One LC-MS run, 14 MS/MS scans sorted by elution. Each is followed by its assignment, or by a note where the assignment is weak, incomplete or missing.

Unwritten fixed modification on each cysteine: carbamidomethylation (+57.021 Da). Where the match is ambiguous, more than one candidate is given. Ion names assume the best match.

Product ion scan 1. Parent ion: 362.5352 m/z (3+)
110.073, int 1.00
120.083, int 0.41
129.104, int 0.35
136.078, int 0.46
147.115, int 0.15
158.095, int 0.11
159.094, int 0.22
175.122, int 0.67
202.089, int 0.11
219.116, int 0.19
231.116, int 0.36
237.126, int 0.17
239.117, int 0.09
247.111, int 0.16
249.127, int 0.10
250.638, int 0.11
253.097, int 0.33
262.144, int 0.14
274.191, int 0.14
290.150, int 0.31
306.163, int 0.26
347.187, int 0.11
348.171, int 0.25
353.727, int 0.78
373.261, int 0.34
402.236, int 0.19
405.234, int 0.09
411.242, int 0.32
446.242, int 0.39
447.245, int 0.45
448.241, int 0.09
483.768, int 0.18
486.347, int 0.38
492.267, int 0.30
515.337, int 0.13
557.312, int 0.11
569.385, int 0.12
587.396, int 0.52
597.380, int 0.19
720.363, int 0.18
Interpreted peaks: y1 +R at 175.122, y2 +V at 274.191, y3 +V at 373.261, y4 +I at 486.347, y5 +T[Dehydrated] at 569.385, y6²⁺ +H at 353.727, y7²⁺ +D at 411.242, y1-NH3 at 158.095, y7-H2O²⁺ at 402.236, y8-H2O²⁺ at 483.768, b2-H2O at 247.111, a2 at 237.126, internal-DH at 253.097, H immonium at 110.073, Y immonium at 136.078
Possible sequences:
1) TYDHT[Dehydrated]IVVR (low)
2) TYD[Dehydrated]HTIVVR (very low)

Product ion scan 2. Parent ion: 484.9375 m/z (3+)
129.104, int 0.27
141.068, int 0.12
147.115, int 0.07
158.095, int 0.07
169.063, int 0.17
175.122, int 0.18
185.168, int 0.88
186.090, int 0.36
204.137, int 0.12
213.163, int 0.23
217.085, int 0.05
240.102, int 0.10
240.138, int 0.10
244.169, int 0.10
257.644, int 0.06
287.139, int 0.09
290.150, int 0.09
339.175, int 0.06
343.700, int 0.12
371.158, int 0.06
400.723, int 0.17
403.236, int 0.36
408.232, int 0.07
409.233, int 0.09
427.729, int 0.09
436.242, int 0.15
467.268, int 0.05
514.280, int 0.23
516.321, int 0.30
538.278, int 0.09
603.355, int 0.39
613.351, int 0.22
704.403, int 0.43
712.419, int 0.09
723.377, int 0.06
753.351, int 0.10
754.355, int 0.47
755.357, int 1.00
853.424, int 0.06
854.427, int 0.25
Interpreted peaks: y1 +R at 175.122, y6 at 514.280, y6²⁺ at 257.644, y7 +V at 613.351, y8 +V at 712.419, y1-NH3 at 158.095, b2-H2O at 240.138, b7-H2O at 723.377
Possible sequences:
1) EKPSEGIVVAT[Dehydrated]GAGR (very low)

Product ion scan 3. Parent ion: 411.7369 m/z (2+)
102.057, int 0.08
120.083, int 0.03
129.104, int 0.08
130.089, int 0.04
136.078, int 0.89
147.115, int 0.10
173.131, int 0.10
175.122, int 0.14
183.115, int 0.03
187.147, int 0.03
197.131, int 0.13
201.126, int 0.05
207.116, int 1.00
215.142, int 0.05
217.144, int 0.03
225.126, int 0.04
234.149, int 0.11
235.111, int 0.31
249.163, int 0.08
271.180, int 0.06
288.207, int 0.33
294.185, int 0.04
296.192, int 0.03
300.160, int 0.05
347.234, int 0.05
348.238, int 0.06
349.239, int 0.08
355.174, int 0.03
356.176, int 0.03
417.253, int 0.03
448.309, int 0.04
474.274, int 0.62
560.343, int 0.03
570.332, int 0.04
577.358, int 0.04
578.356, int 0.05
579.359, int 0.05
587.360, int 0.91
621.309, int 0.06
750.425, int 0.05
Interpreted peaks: y1 +R at 175.122, y2 +I at 288.207, y3 +E at 417.253, y4 +G at 474.274, y5 +L at 587.360, y5²⁺ at 294.185, y6 +Y at 750.425, b2 +AY at 235.111, y2-NH3 at 271.180, y5-NH3 at 570.332, a2 at 207.116, internal-LGE at 300.160, E immonium at 102.057, Y immonium at 136.078
Possible sequences:
1) AYLGEIR isolated at M+1 (very high)
Calculated monoisotopic mass: 820.4443 Da
Protein: UPF0291 protein BTBSAS_100005 (BTBSAS_100005, A0A1D2LT98)

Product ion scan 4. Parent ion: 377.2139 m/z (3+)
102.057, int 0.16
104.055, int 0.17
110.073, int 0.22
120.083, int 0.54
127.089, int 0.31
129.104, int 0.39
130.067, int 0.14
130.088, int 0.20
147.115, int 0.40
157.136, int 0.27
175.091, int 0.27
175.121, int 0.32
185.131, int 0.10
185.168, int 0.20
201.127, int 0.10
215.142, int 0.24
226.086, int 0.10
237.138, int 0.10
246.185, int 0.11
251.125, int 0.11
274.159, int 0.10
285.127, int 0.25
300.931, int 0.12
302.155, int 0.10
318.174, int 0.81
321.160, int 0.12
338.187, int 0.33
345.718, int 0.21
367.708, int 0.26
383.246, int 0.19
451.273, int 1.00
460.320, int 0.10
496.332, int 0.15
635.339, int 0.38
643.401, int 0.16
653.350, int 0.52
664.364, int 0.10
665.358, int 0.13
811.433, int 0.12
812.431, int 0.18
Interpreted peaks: y1 +K at 147.115, y2 +V at 246.185, y3 +H at 383.246, y4 +L at 496.332, y5 +F at 643.401, y1-H2O at 129.104, y1-NH3 at 130.088, a2 at 215.142, E immonium at 102.057, H immonium at 110.073, F immonium at 120.083
Possible sequences:
1) LENEFLHVK isolated at M+1 (very high)
Calculated monoisotopic mass: 1127.5975 Da

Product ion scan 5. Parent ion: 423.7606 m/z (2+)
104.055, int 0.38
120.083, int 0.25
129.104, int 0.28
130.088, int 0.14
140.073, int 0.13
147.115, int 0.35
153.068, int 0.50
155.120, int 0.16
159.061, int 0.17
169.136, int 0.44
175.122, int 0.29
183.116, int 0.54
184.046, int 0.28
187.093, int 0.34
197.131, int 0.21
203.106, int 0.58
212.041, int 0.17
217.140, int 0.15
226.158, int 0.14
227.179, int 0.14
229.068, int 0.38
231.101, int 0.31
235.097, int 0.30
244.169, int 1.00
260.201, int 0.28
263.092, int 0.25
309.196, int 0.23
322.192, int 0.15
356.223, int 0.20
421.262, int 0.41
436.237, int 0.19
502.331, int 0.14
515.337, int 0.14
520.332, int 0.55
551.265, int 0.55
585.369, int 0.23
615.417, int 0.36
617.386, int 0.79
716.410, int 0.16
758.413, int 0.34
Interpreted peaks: y1 +K at 147.115, y2 +I at 260.201, y4 +LE at 502.331, y5 +L at 615.417, b2 +TE at 231.101, y1-H2O at 129.104, y1-NH3 at 130.088, a2 at 203.106
Possible sequences:
1) TELLEIK isolated at M+1 (high)
Calculated monoisotopic mass: 844.4906 Da
Protein: Fatty acid-binding protein DegV (BTBSAS_20165, A0A1D2LSL7)

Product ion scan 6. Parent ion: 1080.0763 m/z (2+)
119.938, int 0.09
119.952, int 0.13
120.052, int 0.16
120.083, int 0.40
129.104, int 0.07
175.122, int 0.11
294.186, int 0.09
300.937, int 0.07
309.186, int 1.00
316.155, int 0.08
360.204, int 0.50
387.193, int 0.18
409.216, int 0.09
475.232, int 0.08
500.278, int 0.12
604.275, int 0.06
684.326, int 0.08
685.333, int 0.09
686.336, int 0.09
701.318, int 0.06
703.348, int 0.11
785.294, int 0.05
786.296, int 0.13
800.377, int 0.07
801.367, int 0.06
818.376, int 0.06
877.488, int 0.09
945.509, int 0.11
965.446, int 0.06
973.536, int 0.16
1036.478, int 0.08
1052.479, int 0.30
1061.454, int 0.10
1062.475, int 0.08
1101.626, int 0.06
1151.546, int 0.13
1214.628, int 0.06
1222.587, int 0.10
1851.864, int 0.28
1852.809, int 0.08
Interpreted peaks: y9 at 973.536, y10 +K at 1101.626, b3 +VTD at 316.155, b4 +A at 387.193, b5 +I at 500.278, y1-H2O at 129.104
Possible sequences:
1) VTDAILDDDVKPESIATVEK isolated at M+1 (high)
Calculated monoisotopic mass: 2157.1053 Da
Protein: MapZ extracellular domain-containing protein (BTBSAS_10020, A0A2X0QWI5)

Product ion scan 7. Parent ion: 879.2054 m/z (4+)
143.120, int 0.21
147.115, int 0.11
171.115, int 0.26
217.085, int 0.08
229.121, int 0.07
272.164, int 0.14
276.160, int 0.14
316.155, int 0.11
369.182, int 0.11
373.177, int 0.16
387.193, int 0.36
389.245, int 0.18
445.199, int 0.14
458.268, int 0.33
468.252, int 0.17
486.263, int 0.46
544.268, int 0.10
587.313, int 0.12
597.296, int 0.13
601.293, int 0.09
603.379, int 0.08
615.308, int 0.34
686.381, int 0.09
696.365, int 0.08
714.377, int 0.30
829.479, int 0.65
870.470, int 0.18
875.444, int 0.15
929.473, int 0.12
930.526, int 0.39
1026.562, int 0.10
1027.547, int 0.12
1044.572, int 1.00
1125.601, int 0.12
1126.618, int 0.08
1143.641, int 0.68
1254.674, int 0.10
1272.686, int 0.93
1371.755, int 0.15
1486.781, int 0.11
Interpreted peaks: no assignments
Possible sequences: none found

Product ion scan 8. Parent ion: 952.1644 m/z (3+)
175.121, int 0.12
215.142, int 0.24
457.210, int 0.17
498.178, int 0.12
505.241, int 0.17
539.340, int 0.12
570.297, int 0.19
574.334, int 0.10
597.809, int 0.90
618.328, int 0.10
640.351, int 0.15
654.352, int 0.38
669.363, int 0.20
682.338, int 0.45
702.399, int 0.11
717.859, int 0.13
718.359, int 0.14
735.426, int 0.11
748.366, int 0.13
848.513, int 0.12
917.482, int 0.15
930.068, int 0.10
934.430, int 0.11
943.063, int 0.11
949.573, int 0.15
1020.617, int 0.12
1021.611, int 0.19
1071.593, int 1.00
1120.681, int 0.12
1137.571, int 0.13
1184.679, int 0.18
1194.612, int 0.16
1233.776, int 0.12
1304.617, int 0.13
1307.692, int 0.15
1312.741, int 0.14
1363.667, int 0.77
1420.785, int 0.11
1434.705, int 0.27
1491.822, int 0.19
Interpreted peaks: y1 +R at 175.121, y5 at 505.241, y6 +I at 618.328, y9 +GEI at 917.482, y11 +GY at 1137.571, y13 +PE at 1363.667, y13²⁺ at 682.338, y14 +A at 1434.705, y14²⁺ at 717.859, b7 at 735.426, b8 +L at 848.513, b11 +CAD at 1194.612, b11²⁺ at 597.809, b12 +L at 1307.692, b12²⁺ at 654.352, b13 +I at 1420.785, b14 +A at 1491.822, y14²⁺+i at 718.359
Possible sequences:
1) PGRPEVVLCADLIAPEGYGEIIGGSER (high)
Calculated monoisotopic mass: 2853.4331 Da

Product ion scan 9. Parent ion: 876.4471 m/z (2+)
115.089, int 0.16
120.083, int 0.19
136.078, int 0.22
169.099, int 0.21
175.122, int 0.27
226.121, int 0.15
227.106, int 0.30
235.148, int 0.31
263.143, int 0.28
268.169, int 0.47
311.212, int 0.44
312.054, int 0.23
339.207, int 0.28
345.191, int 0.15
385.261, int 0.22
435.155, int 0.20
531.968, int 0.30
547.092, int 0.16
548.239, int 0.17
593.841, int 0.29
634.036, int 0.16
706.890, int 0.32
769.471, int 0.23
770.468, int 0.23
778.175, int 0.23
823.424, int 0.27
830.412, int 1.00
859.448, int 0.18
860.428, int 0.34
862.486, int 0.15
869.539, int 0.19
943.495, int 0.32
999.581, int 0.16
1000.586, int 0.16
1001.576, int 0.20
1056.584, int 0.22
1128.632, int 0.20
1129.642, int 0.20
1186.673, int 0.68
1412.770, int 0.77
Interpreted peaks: y8 at 830.412, y9 +L at 943.495, y10 +L at 1056.584, b4 at 435.155, b5 +L at 548.239, F immonium at 120.083
Possible sequences:
1) FDGDLFLLPAAQNSDK isolated at M+1 (high)
Calculated monoisotopic mass: 1749.8574 Da
Protein: Septum site-determining protein MinD (minD, A0A1D2KDS7)

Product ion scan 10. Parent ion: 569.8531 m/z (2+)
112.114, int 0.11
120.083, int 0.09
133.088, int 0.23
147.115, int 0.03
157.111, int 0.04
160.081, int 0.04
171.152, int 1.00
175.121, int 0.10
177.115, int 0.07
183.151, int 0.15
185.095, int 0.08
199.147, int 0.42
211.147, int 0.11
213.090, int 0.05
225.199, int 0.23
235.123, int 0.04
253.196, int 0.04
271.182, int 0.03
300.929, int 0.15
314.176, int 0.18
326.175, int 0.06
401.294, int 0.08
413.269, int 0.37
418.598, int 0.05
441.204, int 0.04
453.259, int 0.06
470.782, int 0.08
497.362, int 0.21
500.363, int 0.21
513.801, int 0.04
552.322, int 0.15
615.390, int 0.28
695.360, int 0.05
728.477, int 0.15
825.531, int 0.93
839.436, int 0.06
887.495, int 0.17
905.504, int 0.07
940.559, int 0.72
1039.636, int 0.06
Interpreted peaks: y1 +R at 175.121, y3 +LI at 401.294, y4 +V at 500.363, y5 +D at 615.390, y6 +L at 728.477, y7 +P at 825.531, y7²⁺ at 413.269, y8 +D at 940.559, y8²⁺ at 470.782, y9 +V at 1039.636, b2 +VV at 199.147, b3 +D at 314.176, y1-H2O at 157.111, y2-NH3 at 271.182, a2 at 171.152, internal-PL-CO at 183.151, internal-DP-CO at 185.095, internal-PL at 211.147, internal-DP at 213.090, internal-DPL at 326.175, internal-DPLD at 441.204
Possible sequences:
1) VVDPLDVLIR (very high)
Calculated monoisotopic mass: 1137.6758 Da
Cleavage: one end was not made by the enzyme

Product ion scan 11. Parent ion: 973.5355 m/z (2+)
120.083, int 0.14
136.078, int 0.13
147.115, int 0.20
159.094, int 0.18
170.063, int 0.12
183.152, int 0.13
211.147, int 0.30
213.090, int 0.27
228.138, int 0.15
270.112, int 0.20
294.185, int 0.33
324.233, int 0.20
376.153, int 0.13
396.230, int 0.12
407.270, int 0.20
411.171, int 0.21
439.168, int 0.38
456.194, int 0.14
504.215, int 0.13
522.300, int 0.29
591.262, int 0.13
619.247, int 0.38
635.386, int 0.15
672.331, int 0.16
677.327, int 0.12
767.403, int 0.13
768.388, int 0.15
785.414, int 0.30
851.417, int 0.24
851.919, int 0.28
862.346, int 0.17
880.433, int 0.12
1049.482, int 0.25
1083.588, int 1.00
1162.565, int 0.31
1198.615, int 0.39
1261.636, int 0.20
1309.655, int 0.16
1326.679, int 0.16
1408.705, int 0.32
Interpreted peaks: y9 at 1049.482, y10 +I at 1162.565, y11 +V at 1261.636, y12 +F at 1408.705, b3-H2O at 294.185, b4-H2O at 407.270, F immonium at 120.083, Y immonium at 136.078
Possible sequences:
1) LTPLIFVINNN[Ammonia-loss]GYTVER (very low)
2) LTPLIFVIN[Ammonia-loss]NNGYTVER (very low)
3) LTPLIFVINN[Ammonia-loss]NGYTVER (very low)

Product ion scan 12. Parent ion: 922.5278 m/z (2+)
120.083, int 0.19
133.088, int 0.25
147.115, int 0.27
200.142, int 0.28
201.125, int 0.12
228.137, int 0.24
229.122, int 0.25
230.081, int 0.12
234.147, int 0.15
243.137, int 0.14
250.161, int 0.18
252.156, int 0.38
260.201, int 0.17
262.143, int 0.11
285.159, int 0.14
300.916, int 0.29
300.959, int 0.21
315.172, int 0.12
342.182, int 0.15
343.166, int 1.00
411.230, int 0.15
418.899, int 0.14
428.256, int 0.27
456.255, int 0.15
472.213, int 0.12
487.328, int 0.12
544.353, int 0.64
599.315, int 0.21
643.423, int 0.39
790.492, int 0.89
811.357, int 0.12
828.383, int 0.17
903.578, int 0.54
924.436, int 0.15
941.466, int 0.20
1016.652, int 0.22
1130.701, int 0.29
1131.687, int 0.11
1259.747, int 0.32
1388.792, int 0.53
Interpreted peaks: y1 +K at 147.115, y2 +L at 260.201, y4 +QV at 487.328, y5 +G at 544.353, y6 +V at 643.423, y7 +F at 790.492, y8 +I at 903.578, y9 +L at 1016.652, y10 +N at 1130.701, y11 +E at 1259.747, y12 +E at 1388.792, b2 +IN[Deamidated] at 229.122, b3 +N at 343.166, b4 +I at 456.255, b7 +EEN at 828.383, b8 +L at 941.466, b7-NH3 at 811.357, b8-NH3 at 924.436, a2 at 201.125, a3 at 315.172, a4 at 428.256, internal-NI-CO at 200.142, internal-NI at 228.137, internal-N[Deamidated]N at 230.081, internal-IE at 243.137, internal-VGQ at 285.159, internal-N[Deamidated]NIE at 472.213, F immonium at 120.083
Possible sequences:
1) IN[Deamidated]NIEENLIFVGQVLK (low)
2) INN[Deamidated]IEENLIFVGQVLK (very low)

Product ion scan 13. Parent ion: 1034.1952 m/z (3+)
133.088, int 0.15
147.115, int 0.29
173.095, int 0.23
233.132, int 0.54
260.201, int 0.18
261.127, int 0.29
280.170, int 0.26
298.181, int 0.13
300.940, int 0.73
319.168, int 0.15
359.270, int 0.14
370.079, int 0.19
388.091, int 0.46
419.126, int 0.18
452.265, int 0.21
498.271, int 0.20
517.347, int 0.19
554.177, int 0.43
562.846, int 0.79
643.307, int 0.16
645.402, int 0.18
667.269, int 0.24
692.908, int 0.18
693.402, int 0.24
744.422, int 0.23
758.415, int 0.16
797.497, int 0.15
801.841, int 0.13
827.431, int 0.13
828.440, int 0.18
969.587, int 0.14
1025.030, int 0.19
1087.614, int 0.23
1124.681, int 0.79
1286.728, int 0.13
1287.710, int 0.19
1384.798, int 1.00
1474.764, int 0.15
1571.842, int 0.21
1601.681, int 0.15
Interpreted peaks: y1 +K at 147.115, y3 +DG at 319.168, y11 at 1124.681, y11²⁺ at 562.846, y13 +PY at 1384.798, y13²⁺ at 692.908, b2 +TA at 173.095, b15 at 1601.681
Possible sequences:
1) TATASAYDLYEDDNALPYPGLLNVIVDGK isolated at M+2 (high)
Calculated monoisotopic mass: 3097.5132 Da
Protein: ASCH domain-containing protein (BTBSAS_40109, A0A1D2KMH0)

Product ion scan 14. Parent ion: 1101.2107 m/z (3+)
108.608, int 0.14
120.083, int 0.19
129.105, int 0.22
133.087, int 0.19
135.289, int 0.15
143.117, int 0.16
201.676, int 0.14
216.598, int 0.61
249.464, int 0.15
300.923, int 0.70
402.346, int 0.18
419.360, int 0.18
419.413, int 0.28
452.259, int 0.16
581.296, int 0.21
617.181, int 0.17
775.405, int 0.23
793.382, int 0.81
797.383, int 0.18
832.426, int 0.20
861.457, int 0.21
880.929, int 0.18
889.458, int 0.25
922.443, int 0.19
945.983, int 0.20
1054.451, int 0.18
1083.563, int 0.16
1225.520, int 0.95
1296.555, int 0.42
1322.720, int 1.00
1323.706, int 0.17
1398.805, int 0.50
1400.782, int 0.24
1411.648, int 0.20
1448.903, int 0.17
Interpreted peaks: y4 at 452.259, y5 +E at 581.296, y7 +PD at 793.382, y11 at 1225.520, y12 +A at 1296.555, b7 at 775.405, b8 +G at 832.426, b16²⁺ at 797.383, b18²⁺ +LA at 889.458, b19²⁺ +I at 945.983, y1-H2O at 129.105, b18-NH3²⁺ at 880.929, F immonium at 120.083
Possible sequences:
1) DDKVAFVGNDSSSSALLAILAGDMEPDEGTFK isolated at M+2 (high)
Calculated monoisotopic mass: 3298.5551 Da
Protein: ABC transporter ATP-binding protein (ykpA, A0A1D2KY73)

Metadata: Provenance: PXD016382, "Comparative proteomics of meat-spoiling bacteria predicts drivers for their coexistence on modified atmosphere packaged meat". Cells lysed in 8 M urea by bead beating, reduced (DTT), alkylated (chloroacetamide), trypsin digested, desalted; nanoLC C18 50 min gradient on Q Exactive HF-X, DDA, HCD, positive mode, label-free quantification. Recorded for this sample: material: bacterial cells; medium: meat simulation medium; time: exponential growth phase. Digested with trypsin. Mass spectrometer: Q Exactive HF-X. Fragmentation method: HCD.